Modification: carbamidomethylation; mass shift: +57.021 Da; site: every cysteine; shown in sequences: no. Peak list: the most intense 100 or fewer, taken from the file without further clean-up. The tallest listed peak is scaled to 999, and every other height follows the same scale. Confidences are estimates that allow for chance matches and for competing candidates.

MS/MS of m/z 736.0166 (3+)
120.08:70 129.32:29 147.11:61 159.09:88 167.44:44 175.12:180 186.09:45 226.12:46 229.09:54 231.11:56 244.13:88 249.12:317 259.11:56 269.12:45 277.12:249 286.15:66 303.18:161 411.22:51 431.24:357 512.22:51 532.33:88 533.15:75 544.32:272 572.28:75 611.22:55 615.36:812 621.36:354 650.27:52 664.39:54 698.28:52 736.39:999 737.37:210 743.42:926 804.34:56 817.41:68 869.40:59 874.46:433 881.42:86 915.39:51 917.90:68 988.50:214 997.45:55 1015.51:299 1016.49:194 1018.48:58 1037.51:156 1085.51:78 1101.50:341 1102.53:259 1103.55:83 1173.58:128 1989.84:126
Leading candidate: EFIDNGGAGATANNMQALQQR - very strong
Theoretical neutral mass: 2205.0233 Da | Share of listed intensity explained: 55% | Cleavages seen: 12 of 20
Peak identities: 175.12 = y1; 303.18 = y2; 431.24 = y3; 544.32 = y4; 615.36 = y5; 743.42 = y6; 874.46 = y7; 988.50 = y8; 1102.53 = y9; 1173.58 = y10; 277.12 = b2; 804.34 = b8; 286.15 = y2-NH3; 1085.51 = y9-NH3; 259.11 = b2-H2O; 915.39 = b10-NH3; 249.12 = a2; 186.09 = internal AN; 226.12 = internal ATA-H2O; 229.09 = internal NN; 244.13 = internal ATA; 120.08 = immonium F

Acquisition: The study's record names Spodoptera frugiperda and Trichoplusia ni. Proteolysis: trypsin. Multiply charged fragments may be listed at their singly charged m/z, since the data were charge-deconvoluted.